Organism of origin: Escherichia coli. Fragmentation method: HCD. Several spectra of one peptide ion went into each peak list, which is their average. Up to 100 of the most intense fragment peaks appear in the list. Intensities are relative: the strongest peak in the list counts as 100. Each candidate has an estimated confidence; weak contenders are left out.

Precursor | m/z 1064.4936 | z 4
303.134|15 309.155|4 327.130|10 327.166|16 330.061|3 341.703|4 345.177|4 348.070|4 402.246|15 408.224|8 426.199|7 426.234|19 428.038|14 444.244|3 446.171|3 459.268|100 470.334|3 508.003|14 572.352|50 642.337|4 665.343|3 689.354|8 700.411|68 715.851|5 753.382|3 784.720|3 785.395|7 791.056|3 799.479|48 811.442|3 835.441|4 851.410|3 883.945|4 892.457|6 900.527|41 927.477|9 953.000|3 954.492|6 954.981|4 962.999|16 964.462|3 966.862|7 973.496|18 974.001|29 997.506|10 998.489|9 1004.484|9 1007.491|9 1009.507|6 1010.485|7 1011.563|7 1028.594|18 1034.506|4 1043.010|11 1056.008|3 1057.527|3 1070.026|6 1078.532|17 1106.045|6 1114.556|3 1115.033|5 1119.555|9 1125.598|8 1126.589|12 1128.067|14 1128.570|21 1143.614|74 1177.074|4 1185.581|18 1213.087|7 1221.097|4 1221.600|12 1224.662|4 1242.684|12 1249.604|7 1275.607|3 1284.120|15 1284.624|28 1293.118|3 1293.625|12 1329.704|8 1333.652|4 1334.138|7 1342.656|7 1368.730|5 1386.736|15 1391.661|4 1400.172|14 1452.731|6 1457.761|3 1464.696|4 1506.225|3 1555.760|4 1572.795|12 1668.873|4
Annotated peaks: 402.246: y3, 446.171: int C(+57.02)AVD, 459.268: y4, 572.352: y5, 700.411: y6, 799.479: y7, 900.527: y8, 1011.563: y9-NH3, 1028.594: y9, 1125.598: y10-H2O, 1126.589: y10-NH3, 1143.614: y10, 1224.662: y11-H2O, 1242.684: y11, 1329.704: y12, 1368.730: y13-H2O, 1386.736: y13, 1457.761: y14, 1555.760: y15-NH3, 1572.795: y15
Putative peptide: E(-18.01)TT(+79.97)PTTVNGGTVH(+79.97)FKGEVVNAAC(+57.02)AVDAGSVDQTVQLGQVR
Conf.: about even
Lower-ranked matches: E(-18.01)T(+79.97)TPTTVNGGTVH(+79.97)FKGEVVNAAC(+57.02)AVDAGSVDQTVQLGQVR, less likely; E(-18.01)TTPT(+79.97)TVNGGTVH(+79.97)FKGEVVNAAC(+57.02)AVDAGSVDQTVQLGQVR, less likely; E(-18.01)TTPTT(+79.97)VNGGTVH(+79.97)FKGEVVNAAC(+57.02)AVDAGSVDQTVQLGQVR, less likely